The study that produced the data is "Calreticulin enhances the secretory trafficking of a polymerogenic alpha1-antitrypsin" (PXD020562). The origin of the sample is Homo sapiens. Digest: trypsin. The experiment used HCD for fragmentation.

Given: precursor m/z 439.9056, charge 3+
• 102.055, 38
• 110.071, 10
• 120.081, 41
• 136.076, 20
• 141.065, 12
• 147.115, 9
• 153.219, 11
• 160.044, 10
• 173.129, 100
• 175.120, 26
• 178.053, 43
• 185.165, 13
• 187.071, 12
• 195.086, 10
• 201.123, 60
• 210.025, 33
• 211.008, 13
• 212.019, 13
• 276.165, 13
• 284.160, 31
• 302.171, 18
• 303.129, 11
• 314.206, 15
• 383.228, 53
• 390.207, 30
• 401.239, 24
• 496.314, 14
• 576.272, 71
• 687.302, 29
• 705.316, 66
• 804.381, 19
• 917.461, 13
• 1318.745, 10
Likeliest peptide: SITVLVEGENTR
Confidence: near certain
Runners-up: none
Mods: none; Theoretical neutral mass: 1316.6936 Da; Precursor mass error: +1.0 ppm; Explained intensity: 71%; Backbone bonds with an ion: 9 of 11; Taxon: Homo sapiens
Annotated peaks:
a_2 173.13
y_5 576.27
y_6 705.32
b_2 201.12
b_4-H2O 383.23
E immonium 102.06
b_3-H2O 284.16
y_3 390.21
y_6-H2O 687.30
y_1 175.12
b_4 401.24
y_7 804.38
b_3 302.17
internal ITV 314.21
b_5-H2O 496.31
y_2 276.17
y_8 917.46
internal EG 187.07